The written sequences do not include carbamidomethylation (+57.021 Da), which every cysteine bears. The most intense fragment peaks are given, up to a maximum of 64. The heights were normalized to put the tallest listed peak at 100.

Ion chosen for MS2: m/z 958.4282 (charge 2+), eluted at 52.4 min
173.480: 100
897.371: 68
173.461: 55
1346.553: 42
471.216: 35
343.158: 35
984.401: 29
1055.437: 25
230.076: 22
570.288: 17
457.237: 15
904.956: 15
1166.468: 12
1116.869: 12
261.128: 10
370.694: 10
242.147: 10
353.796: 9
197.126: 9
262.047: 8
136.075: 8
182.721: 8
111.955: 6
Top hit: NDLQVYQASPGGCYDTK
Estimated probability: 0.90
Matched intensity: 54%
Cleavages seen: 7 of 16
Precursor neutral mass: 1914.842 Da
Order not shown by the fragments: N1-D2, Y6-Q7, P10-K17
Ion assignments: y8 897.371; y9 984.401; y10 1055.437; y12 1346.553; b2 230.076; b3 343.158; b4 471.216; b5 570.288; y11-NH3 1166.468; int LQ 242.147; Imm-Y 136.075

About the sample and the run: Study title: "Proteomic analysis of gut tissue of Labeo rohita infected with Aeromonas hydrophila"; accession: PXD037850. The sample originates from Labeo rohita. The sample: material: intestine tissue; treatment: vehicle (PBS injection); time: 48 hours post infection. Proteolysis was carried out with trypsin. Fragmentation by HCD; spectra measured on Orbitrap Fusion.